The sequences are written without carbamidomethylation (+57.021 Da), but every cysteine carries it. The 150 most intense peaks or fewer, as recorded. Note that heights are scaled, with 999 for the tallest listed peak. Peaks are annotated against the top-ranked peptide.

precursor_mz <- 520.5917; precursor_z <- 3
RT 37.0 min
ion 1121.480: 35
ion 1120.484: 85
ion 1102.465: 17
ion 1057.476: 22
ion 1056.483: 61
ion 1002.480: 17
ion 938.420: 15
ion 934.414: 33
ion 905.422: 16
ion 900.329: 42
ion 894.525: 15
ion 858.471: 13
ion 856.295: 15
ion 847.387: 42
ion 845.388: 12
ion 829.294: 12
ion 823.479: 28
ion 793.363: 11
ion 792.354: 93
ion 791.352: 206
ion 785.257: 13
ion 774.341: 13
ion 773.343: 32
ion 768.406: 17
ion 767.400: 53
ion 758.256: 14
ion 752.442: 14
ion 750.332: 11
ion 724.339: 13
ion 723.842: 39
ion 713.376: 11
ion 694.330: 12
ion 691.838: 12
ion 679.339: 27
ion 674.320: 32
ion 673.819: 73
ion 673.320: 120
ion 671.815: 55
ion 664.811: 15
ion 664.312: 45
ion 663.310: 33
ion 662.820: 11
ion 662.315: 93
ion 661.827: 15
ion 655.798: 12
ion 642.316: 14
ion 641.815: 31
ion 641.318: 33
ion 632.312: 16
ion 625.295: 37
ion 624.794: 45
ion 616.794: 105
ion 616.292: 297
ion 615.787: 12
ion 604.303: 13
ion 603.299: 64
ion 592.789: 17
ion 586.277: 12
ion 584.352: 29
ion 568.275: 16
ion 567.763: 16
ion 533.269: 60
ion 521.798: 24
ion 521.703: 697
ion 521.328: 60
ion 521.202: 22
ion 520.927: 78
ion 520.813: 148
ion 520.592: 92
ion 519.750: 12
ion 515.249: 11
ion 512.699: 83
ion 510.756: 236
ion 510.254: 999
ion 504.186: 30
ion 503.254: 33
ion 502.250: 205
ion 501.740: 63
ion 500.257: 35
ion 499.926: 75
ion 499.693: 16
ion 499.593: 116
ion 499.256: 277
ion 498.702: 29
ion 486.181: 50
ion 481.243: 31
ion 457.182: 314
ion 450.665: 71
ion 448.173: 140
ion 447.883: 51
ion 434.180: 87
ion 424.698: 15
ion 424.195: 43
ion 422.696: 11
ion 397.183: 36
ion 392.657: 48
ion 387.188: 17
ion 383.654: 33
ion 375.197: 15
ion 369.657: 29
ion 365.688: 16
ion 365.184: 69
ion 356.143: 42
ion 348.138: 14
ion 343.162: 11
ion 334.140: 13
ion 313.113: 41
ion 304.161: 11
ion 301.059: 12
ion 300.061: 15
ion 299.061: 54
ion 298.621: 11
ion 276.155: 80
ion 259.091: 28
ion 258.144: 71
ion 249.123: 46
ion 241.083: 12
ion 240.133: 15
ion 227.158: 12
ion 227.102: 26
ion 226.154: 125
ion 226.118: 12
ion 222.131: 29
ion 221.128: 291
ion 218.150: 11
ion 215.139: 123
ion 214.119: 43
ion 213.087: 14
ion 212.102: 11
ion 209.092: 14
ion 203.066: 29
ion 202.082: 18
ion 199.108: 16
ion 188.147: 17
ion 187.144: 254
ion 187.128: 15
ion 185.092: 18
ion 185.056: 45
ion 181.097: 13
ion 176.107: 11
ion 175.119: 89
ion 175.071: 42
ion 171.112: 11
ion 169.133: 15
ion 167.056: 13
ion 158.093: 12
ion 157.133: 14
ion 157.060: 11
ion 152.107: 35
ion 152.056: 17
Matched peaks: y2 +EK = 276.155 | y4 +PE = 502.250 | y5 +T = 603.299 | y6 +M(ox) = 750.332 | y7 +P = 847.387 | y7²⁺ = 424.195 | y8 +S = 934.414 | y10 +GE = 1120.484 | y11²⁺ +K = 624.794 | y12²⁺ +P = 673.320 | y13²⁺ +T = 723.842 | b2 +IT = 215.139 | b7 = 713.376 | y2-H2O = 258.144 | y3-H2O = 387.188 | y5-NH3 = 586.277 | y10-CH4SO = 1056.483 | y10-H2O = 1102.465 | y11-CH4SO²⁺ = 592.789 | y11-H2O²⁺ = 615.787 | y12-CH4SO²⁺ = 641.318 | y12-H2O²⁺ = 664.312 | a2 = 187.144 | prec-CH4SO³⁺ = 499.256 | prec³⁺ = 520.592 | PEE internal = 356.143 | a2+i = 188.147 | y7²⁺+i = 424.698 | prec-CH4SO³⁺+i = 499.593 | prec-CH4SO³⁺+2i = 499.926 | prec-CH4SO³⁺+3i = 500.257 | y4+i = 503.254 | prec³⁺+i = 520.927 | y5+i = 604.303 | y11²⁺+i = 625.295 | y12-CH4SO²⁺+i = 641.815 | y12-CH4SO²⁺+2i = 642.316 | y12-H2O²⁺+i = 664.811 | y12²⁺+i = 673.819 | y12²⁺+2i = 674.320 | y13²⁺+i = 724.339 | y10+i = 1121.480
Assignment: ITPKGESPM(ox)TPEEK - 0.99
Chemical formula: C66H110N16O25S
Calculated mass: 1558.7549 Da
Precursor error: -1.0 ppm
Explained intensity: 29%
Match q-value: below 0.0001
Protein match: DNA-directed RNA polymerase subunit beta (rpoB, Q5LMQ5)
Organism: Ruegeria pomeroyi
Measured neutral mass: 1558.753 Da

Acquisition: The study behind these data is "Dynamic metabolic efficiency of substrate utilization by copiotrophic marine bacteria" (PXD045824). Species listed for the study: Alteromonas macleodii and Ruegeria pomeroyi DSS-3. Enzymatic digestion was performed using trypsin. For these measurements the instrument was Orbitrap Fusion.